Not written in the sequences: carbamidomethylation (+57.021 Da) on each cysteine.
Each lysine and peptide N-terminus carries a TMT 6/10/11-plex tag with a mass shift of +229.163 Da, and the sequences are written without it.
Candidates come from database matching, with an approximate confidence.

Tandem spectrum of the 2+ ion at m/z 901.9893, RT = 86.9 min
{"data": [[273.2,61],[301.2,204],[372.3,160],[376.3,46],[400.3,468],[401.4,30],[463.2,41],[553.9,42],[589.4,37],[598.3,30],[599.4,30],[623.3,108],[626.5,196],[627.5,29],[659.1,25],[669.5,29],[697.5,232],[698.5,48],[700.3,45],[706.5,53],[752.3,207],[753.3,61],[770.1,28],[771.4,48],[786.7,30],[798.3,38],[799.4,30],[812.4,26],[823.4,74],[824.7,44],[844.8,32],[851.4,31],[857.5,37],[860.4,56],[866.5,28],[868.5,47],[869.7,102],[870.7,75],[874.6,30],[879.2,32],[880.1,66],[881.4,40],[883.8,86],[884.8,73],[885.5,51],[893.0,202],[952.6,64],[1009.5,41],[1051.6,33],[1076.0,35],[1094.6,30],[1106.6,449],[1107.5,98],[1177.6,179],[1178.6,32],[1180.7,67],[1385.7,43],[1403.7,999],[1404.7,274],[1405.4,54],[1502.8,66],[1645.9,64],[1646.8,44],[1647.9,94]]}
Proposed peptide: AVPEAPGTVECSK, secure
Mods: only the fixed ones
Chemical formula: C72[13C]8H133N17[15N]2O25S
Calculated mass: 1801.9650 Da
Precursor mass error: -0.5 ppm
Protein's organism: Homo sapiens
Order not fixed by the main ion series: P3-E4, G7-V9
Identified fragments: 376.3 y1, 463.2 y2, 623.3 y3, 752.3 y4, 1009.5 y7, 1106.6 y8, 553.9 y8(2+), 1177.6 y9, 589.4 y9(2+), 1403.7 y11, 1502.8 y12, 301.2 b1, 400.3 b2, 626.5 b4, 697.5 b5, 1051.6 b9, 1180.7 b10, 1385.7 y11-H2O, 273.2 a1, 372.3 a2, 598.3 a4, 669.5 a5, 893.0 precursor-H2O(2+), 401.4 b2 13C, 627.5 b4 13C, 698.5 b5 13C, 753.3 y4 13C, 1107.5 y8 13C, 1178.6 y9 13C, 1404.7 y11 13C

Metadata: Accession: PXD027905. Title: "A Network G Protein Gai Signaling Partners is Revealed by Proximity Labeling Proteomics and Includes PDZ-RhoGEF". Taxonomy: Homo sapiens. The proteins underwent trypsin digestion. The fragmentation method was CID, and the measurements were made on Orbitrap Fusion. MS2 resolution: low (0.5 m/z tolerance).